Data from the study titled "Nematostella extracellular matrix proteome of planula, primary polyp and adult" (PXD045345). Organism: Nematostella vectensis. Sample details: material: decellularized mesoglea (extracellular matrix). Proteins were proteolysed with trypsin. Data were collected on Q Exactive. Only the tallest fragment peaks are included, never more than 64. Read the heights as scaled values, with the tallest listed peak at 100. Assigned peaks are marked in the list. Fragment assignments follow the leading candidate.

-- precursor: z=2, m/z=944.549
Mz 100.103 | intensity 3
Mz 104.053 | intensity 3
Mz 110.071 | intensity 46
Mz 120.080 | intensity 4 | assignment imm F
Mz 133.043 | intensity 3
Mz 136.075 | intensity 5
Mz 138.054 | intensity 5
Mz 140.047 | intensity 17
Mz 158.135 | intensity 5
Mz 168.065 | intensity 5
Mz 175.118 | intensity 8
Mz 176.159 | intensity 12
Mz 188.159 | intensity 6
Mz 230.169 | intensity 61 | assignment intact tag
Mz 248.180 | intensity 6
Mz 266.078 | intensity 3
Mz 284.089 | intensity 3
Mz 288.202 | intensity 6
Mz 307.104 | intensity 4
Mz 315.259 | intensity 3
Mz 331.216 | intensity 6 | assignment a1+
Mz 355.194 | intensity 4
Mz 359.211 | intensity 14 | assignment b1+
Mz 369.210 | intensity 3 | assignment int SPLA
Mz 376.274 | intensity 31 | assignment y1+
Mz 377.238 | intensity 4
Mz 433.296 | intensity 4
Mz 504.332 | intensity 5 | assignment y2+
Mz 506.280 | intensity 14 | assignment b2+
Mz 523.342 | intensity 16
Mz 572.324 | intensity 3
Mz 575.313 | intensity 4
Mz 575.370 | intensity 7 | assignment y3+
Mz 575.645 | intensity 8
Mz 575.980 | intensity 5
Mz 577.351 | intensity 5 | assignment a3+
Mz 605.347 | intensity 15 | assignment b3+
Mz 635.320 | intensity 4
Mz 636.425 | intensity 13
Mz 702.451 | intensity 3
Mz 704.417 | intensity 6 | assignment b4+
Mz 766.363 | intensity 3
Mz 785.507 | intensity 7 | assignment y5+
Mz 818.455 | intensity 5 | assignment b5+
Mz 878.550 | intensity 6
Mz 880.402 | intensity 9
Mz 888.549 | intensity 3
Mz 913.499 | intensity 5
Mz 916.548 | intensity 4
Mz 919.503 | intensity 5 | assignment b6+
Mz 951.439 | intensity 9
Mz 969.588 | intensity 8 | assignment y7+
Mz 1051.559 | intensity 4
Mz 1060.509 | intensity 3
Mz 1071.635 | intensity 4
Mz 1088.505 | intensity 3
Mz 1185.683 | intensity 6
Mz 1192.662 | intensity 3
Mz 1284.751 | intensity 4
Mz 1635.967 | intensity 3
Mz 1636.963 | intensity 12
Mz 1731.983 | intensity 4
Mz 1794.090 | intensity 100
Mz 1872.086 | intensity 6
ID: [TMT6plex]-EFVVNTPSPLAQK[TMT6plex]
How sure: near certain
Elemental formula: C81[13C]8H144N18[15N]2O24; Monoisotopic mass: 1887.0871 Da; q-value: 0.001; Protein: acyl-CoA oxidase (NEMVEDRAFT_v1g60573, A7SKL5); Position in protein: 109-121; Protein's organism: Nematostella vectensis; Precursor neutral mass: 1887.083 Da